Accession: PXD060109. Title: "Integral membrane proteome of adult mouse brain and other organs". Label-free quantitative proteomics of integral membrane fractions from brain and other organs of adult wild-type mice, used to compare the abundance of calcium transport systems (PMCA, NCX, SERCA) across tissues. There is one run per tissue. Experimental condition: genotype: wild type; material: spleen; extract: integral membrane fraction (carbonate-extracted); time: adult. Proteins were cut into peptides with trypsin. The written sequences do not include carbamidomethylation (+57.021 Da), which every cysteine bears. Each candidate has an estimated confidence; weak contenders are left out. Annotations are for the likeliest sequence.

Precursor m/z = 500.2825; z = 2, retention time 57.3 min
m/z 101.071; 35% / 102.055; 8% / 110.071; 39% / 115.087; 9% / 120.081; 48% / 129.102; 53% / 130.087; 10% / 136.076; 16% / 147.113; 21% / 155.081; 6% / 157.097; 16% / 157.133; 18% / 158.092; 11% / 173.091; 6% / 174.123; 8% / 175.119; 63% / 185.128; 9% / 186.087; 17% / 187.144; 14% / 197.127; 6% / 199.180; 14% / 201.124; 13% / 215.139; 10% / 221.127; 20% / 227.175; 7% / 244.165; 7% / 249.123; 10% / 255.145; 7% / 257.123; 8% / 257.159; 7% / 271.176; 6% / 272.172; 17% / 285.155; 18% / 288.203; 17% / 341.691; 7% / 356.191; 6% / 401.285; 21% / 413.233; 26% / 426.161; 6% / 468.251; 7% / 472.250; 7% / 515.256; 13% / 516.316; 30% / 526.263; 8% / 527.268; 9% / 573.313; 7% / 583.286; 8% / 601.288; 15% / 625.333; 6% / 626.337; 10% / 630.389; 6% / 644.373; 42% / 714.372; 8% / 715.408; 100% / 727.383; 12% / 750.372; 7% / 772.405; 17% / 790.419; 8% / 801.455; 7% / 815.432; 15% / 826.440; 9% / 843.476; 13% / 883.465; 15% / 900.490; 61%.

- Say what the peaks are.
  175.119 y1 +R, 288.203 y2 +L, 401.285 y3 +I, 516.316 y4 +D, 644.373 y5 +Q, 715.408 y6 +A, 843.476 y7 +Q, 900.490 y8 +G, 157.097 b2 +VG, 285.155 b3 +Q, 356.191 b4 +A, 158.092 y1-17, 271.176 y2-17, 826.440 y7-17, 413.233 y7-18^2, 883.465 y8-17, 129.102 a2, 257.159 a3, 186.087 internal GQ, 199.180 internal IL-28, 227.175 internal IL, 257.123 internal GQA, 101.071 immonium Q

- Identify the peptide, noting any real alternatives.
  VGQAQDILR
Conf.: 99%

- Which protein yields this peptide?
  Docking protein 1 (Dok1, P97465), residues 258 to 266.

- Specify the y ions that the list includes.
  y1, y2, y3, y4, y5, y6, y7 and y8.

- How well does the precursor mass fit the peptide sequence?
  m/z (calc) = 500.2827; error = -0.4 ppm.

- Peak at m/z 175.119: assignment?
  m/z 175.119 is labelled y1, which refers to the last residue (R), charge 1+.